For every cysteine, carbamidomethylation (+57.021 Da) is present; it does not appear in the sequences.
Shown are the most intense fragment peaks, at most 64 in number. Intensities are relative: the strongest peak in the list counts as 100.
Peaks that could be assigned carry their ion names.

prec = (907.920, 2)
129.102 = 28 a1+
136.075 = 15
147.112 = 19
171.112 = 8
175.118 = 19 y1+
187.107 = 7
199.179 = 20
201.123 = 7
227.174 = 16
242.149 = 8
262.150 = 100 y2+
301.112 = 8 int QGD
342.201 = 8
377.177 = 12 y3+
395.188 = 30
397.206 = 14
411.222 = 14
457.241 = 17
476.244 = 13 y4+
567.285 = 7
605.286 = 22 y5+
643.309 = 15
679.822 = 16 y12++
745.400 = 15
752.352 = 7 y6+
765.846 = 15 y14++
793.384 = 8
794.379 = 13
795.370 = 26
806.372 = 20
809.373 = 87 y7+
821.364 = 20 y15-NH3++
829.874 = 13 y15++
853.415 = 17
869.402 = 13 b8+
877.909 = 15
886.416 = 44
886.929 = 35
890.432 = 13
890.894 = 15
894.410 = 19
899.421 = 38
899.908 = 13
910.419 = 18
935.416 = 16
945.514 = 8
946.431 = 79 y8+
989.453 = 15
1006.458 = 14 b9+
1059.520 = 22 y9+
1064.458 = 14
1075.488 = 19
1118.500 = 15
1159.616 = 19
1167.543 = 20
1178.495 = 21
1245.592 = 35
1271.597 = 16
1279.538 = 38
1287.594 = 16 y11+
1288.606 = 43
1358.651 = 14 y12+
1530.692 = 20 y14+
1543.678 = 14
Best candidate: (+43.01)-LQGDANNLHGFEVDSR
Estimated probability: 99%
Modifications: carbamylation on the N-terminus
Elemental formula: C75H115N25O28
Theoretical neutral mass: 1813.8343 Da
Backbone bonds with an ion: 13 of 15
Protein: DNA-directed RNA polymerases I, II, and III subunit RPABC3 (POLR2H, P52434)
Species: Homo sapiens
Order taken from the database: G3-D4

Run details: Taxon: Homo sapiens. Sample conditions: run type: fraction series; strain: HEK293; material: cells; dose: 1 mg peptide; fraction: 01. The protease used was trypsin. The data were collected using HCD fragmentation.